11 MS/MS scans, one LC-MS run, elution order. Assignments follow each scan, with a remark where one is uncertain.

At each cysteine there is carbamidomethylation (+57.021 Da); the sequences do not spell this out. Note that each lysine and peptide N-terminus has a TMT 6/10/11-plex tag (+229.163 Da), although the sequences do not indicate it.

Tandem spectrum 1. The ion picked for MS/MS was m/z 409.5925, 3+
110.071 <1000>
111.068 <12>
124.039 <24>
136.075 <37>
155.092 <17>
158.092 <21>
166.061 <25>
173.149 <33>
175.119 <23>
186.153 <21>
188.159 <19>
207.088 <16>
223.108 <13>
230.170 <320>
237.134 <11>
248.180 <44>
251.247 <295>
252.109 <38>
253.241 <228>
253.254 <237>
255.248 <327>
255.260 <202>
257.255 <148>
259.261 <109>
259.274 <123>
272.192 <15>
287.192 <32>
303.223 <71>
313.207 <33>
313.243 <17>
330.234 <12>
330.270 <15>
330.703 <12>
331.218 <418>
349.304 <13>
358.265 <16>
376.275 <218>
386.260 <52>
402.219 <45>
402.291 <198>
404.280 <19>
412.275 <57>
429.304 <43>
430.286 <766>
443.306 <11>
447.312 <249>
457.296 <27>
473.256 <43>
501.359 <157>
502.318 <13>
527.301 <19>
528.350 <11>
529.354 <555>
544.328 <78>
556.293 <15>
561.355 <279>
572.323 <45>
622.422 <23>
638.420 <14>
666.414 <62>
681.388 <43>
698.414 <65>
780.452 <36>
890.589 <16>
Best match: TVVHNAK
Match probability: 99%
Next best: none
Identified fragments: y(1) at 376.28, y(2) at 447.31, y(3) at 561.36, y(4) at 698.41, b(1) at 331.22, b(2) at 430.29, b(3) at 529.35, b(4) at 666.41, b(5) at 780.45, y(1)-18 at 358.27, y(2)-18 at 429.30, y(3)-17 at 544.33, y(4)-17 at 681.39, b(2)-18 at 412.28, a(1) at 303.22, a(2) at 402.29, a(3) at 501.36, a(4) at 638.42, internal VH at 237.13, internal HN at 252.11, H immonium at 110.07, intact tag at 230.17

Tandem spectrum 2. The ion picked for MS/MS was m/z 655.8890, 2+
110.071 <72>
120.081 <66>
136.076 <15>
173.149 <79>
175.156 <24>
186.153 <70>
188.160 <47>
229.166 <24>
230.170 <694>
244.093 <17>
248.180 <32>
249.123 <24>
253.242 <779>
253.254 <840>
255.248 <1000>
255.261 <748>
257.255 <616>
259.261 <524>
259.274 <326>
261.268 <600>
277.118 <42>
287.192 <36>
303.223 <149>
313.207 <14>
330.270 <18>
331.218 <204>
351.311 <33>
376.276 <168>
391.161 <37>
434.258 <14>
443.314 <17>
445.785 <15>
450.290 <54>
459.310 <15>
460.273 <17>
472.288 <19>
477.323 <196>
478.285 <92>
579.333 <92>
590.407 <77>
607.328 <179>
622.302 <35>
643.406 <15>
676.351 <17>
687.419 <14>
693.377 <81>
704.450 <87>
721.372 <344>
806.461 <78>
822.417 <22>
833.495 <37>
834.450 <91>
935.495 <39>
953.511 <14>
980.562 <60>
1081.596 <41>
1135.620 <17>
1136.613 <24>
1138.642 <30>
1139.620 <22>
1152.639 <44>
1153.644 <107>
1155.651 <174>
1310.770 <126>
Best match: TFENITK
Match probability: 98%
Next best: none
Identified fragments: y(1) at 376.28, y(2) at 477.32, y(3) at 590.41, y(4) at 704.45, y(5) at 833.50, y(6) at 980.56, b(1) at 331.22, b(2) at 478.29, b(3) at 607.33, b(4) at 721.37, b(5) at 834.45, b(6) at 935.50, y(2)-18 at 459.31, y(4)-17 at 687.42, b(2)-18 at 460.27, a(1) at 303.22, a(2) at 450.29, a(3) at 579.33, a(4) at 693.38, a(5) at 806.46, precursor at 1310.77, internal FEN at 391.16, F immonium at 120.08, intact tag at 230.17

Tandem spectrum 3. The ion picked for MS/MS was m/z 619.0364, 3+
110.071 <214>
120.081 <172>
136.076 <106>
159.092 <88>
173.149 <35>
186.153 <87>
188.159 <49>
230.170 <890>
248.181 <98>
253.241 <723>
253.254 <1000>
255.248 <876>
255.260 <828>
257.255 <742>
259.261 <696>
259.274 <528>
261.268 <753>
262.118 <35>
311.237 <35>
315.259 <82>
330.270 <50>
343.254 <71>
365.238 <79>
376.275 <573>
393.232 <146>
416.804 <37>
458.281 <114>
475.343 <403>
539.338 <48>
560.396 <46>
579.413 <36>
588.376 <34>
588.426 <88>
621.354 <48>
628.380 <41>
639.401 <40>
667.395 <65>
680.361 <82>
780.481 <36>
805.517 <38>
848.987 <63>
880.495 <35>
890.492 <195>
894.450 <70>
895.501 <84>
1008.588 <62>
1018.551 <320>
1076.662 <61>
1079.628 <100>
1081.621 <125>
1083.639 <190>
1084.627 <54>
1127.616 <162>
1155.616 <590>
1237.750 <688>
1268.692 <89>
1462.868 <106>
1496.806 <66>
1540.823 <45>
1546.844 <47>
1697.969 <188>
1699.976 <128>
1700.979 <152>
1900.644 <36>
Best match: YWTVDEVKK
Match probability: 80%
Next best: YWTVDEKVK (10%)
Identified fragments under the best match: y(1) at 376.28, y(3)(2+) at 416.80, y(5) at 1076.66, y(6)(2+) at 588.38, y(8) at 1462.87, b(1) at 393.23, b(3) at 680.36, b(5) at 894.45, a(1) at 365.24, Y immonium at 136.08, W immonium at 159.09, intact tag at 230.17

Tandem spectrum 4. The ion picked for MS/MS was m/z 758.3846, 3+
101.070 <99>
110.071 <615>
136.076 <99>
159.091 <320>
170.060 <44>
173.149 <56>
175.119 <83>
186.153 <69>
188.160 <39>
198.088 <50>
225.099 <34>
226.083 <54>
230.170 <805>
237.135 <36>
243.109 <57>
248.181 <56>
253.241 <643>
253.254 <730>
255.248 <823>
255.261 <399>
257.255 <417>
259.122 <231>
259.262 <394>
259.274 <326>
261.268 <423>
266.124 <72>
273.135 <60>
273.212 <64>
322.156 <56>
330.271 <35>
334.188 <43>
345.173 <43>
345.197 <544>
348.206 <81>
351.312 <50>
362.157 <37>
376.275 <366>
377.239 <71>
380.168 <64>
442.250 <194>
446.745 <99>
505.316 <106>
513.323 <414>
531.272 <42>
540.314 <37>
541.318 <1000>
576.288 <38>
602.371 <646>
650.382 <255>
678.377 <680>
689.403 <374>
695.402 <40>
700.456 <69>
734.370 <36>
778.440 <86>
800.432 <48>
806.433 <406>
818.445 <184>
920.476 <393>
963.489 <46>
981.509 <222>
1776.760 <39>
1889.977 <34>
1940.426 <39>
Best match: DPVHQNWWYESPEK
Match probability: 99%
Next best: none
Identified fragments: y(1) at 376.28, y(2) at 505.32, y(3) at 602.37, y(4) at 689.40, y(5) at 818.45, y(6) at 981.51, b(1) at 345.20, b(2) at 442.25, b(3) at 541.32, b(4) at 678.38, b(5) at 806.43, b(6) at 920.48, y(5)-18 at 800.43, y(6)-18 at 963.49, a(3) at 513.32, a(4) at 650.38, a(5) at 778.44, internal VH at 237.14, internal QN at 243.11, internal HQ at 266.12, internal PVH at 334.19, internal HQN at 380.17, internal PVHQN at 576.29, Q immonium at 101.07, H immonium at 110.07, Y immonium at 136.08, W immonium at 159.09, intact tag at 230.17

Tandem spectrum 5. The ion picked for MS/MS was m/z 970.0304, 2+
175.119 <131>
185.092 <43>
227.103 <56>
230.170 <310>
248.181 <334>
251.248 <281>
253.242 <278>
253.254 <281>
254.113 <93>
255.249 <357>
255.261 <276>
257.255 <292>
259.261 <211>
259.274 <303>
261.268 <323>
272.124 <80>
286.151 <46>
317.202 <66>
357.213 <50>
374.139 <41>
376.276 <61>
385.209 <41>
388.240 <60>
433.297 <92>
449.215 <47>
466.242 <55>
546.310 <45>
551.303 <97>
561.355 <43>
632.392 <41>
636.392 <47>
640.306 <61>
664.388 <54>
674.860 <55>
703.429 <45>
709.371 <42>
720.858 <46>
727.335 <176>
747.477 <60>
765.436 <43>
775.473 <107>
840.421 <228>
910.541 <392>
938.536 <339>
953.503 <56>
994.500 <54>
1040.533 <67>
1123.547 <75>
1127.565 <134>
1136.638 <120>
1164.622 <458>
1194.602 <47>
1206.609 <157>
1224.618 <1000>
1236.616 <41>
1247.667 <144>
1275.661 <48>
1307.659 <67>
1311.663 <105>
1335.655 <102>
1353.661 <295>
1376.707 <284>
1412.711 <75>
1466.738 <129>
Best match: SFSITNDELAAQGK
Match probability: 90%
Next best: none
Identified fragments: y(1) at 376.28, y(2) at 433.30, y(3) at 561.36, y(4) at 632.39, y(5) at 703.43, b(1) at 317.20, b(3) at 551.30, b(4) at 664.39, b(5) at 765.44, b(7) at 994.50, b(8) at 1123.55, b(10) at 1307.66, a(4) at 636.39, intact tag at 230.17

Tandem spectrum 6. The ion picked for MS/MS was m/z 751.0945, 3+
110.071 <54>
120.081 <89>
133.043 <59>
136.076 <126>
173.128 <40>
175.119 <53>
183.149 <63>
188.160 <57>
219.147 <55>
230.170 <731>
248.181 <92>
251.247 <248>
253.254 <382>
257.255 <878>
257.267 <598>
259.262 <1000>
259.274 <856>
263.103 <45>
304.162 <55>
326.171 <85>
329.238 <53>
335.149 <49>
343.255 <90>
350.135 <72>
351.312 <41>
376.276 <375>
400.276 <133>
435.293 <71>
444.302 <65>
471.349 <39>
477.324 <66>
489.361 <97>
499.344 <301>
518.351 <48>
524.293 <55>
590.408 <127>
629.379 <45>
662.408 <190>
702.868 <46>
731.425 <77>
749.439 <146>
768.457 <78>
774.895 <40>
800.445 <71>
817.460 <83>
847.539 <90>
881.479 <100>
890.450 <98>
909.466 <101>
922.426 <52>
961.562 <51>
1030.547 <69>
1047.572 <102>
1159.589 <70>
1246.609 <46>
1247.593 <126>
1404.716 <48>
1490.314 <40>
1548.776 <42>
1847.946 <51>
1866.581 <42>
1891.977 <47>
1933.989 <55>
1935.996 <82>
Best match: LTGQRFDELDGSLTLK
Match probability: 99%
Next best: none
Identified fragments: y(1) at 376.28, y(2) at 489.36, y(3) at 590.41, y(6) at 847.54, b(1) at 343.26, b(2) at 444.30, b(4) at 629.38, b(7) at 1047.57, b(7)(2+) at 524.29, b(10) at 1404.72, b(10)(2+) at 702.87, b(12) at 1548.78, b(12)(2+) at 774.90, y(2)-18 at 471.35, y(15)-17 at 1891.98, b(5)-17 at 768.46, b(7)-17 at 1030.55, b(8)-17 at 1159.59, F immonium at 120.08, intact tag at 230.17

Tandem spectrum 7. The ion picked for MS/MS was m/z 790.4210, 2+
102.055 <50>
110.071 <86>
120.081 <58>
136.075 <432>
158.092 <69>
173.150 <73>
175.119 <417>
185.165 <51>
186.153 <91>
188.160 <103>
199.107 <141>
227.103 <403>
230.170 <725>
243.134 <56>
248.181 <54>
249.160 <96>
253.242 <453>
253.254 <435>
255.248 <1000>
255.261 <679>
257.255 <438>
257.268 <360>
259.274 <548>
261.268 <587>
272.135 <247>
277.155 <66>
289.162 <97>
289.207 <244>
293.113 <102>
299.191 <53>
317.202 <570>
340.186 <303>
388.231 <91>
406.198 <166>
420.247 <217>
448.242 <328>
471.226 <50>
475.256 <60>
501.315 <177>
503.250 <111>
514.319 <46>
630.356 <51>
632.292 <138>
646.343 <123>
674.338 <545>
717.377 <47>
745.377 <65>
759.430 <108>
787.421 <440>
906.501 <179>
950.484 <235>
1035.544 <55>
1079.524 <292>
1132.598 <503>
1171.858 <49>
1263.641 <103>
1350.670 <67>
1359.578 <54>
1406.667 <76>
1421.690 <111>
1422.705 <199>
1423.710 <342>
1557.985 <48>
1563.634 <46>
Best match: SMPELYELVNR
Match probability: 99%
Next best: none
Identified fragments: y(1) at 175.12, y(2) at 289.16, y(3) at 388.23, y(4) at 501.32, y(5) at 630.36, y(7) at 906.50, y(8) at 1035.54, y(9) at 1132.60, y(10) at 1263.64, b(1) at 317.20, b(2) at 448.24, b(4) at 674.34, b(5) at 787.42, b(6) at 950.48, b(7) at 1079.52, y(1)-17 at 158.09, y(2)-17 at 272.14, a(1) at 289.21, a(2) at 420.25, a(4) at 646.34, a(5) at 759.43, internal PEL at 340.19, internal ELY at 406.20, internal MPEL at 471.23, internal PELY at 503.25, internal PELYE at 632.29, internal PELYEL at 745.38, E immonium at 102.06, Y immonium at 136.08, intact tag at 230.17

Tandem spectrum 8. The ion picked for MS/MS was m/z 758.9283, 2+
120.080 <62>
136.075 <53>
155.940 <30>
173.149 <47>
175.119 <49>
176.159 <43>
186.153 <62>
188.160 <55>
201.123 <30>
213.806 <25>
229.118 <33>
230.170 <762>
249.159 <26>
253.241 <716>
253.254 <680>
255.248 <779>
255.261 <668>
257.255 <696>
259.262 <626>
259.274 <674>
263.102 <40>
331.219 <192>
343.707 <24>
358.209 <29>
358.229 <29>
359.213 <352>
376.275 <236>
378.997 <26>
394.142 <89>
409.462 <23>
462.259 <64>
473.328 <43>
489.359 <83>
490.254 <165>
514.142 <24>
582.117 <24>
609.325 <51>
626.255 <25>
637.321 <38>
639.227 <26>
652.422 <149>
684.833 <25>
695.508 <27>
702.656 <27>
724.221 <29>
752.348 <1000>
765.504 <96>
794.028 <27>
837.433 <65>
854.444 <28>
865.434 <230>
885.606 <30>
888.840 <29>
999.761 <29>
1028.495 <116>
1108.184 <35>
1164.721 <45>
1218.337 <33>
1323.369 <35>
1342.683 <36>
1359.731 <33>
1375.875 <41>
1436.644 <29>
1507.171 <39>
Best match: EMFDIYLK
Match probability: 99%
Next best: none
Identified fragments: y(1) at 376.28, y(2) at 489.36, y(3) at 652.42, y(4) at 765.50, b(1) at 359.21, b(2) at 490.25, b(3) at 637.32, b(4) at 752.35, b(5) at 865.43, b(6) at 1028.50, a(1) at 331.22, a(2) at 462.26, a(3) at 609.33, a(5) at 837.43, internal MFD at 394.14, F immonium at 120.08, Y immonium at 136.08, intact tag at 230.17

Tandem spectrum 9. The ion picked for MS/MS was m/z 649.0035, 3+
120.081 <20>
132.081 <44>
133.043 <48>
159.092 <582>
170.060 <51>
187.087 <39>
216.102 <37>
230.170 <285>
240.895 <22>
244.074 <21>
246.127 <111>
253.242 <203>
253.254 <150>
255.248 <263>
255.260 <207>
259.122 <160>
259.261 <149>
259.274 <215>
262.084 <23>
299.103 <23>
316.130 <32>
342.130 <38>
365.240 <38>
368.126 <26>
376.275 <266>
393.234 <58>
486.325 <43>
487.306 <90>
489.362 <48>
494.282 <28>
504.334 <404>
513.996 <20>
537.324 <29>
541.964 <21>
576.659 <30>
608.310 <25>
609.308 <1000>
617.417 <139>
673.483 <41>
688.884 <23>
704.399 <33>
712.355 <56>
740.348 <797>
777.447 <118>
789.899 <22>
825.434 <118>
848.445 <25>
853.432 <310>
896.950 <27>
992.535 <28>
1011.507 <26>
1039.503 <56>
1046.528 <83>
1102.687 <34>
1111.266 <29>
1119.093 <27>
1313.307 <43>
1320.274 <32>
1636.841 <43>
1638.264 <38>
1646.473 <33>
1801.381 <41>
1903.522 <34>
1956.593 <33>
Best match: YTDMIWECIQK
Match probability: 99%
Next best: none
Identified fragments: y(1) at 376.28, y(2) at 504.33, y(3) at 617.42, y(4) at 777.45, b(1) at 393.23, b(2) at 494.28, b(3) at 609.31, b(4) at 740.35, b(5) at 853.43, b(6) at 1039.50, y(2)-18 at 486.33, y(2)-17 at 487.31, a(1) at 365.24, a(4) at 712.36, a(5) at 825.43, internal WE at 316.13, C(cam) immonium at 133.04, W immonium at 159.09, intact tag at 230.17

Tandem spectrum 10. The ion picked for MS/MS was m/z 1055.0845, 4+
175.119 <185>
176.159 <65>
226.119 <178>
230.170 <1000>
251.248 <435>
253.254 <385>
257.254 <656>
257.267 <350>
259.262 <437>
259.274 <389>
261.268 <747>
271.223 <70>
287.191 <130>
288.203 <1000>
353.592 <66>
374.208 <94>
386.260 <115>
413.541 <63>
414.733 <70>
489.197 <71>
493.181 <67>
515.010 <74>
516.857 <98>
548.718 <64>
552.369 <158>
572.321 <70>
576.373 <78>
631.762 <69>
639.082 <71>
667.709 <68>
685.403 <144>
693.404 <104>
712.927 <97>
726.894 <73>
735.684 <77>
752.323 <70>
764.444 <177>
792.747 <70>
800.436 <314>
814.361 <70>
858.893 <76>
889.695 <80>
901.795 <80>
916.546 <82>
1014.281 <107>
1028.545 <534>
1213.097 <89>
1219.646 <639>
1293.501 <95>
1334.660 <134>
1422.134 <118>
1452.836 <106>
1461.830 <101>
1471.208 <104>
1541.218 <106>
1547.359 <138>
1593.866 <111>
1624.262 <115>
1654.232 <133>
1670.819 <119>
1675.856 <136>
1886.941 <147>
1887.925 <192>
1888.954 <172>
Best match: GVGEIDIDKPQPAPPKPDLLDDGCPYLLLDIR
Match probability: 90%
Next best: none
Identified fragments: y(1) at 175.12, y(2) at 288.20, y(10) at 1219.65, y(11) at 1334.66, y(14) at 1675.86, y(16) at 1887.93, b(1) at 287.19, b(2) at 386.26, b(4) at 572.32, b(5) at 685.40, b(6) at 800.44, b(8) at 1028.55, b(9)(2+) at 693.40, b(11)-17 at 1593.87, internal PYL at 374.21, internal PPK at 552.37, internal PPKPD at 764.44, intact tag at 230.17

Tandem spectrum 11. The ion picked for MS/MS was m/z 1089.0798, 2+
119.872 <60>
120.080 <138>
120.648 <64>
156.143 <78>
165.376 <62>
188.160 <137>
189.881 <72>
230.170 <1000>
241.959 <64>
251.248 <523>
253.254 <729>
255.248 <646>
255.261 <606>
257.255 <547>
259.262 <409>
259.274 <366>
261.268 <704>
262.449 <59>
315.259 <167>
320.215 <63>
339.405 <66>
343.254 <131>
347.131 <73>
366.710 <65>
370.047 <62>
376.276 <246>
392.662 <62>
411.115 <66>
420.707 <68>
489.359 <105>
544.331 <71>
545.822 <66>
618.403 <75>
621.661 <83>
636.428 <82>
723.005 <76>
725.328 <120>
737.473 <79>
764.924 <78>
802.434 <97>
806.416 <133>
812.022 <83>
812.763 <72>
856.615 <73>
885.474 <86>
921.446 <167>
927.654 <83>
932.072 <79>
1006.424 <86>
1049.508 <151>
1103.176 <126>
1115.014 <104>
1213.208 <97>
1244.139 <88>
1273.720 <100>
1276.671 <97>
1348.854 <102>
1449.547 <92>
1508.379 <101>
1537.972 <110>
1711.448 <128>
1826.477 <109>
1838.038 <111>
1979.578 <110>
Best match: ISNFDDAGLYDTFLK
Match probability: 90%
Next best: none
Identified fragments: y(1) at 376.28, y(2) at 489.36, y(3) at 636.43, y(4) at 737.47, b(1) at 343.25, b(3) at 544.33, b(6) at 921.45, b(8) at 1049.51, a(1) at 315.26, F immonium at 120.08, intact tag at 230.17

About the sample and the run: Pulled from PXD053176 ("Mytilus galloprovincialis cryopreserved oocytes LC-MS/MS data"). In terms of species, the sample is from Mytilus galloprovincialis. Recorded for this sample: material: oocytes; multiplexed conditions: seawater control, DMSO 1.5 M, ethylene glycol 1.5 M, each cryoprotectant with flash freezing or monitored slow freezing; fraction: 5. Protease for the digest: trypsin. These spectra were measured on LTQ Orbitrap Elite.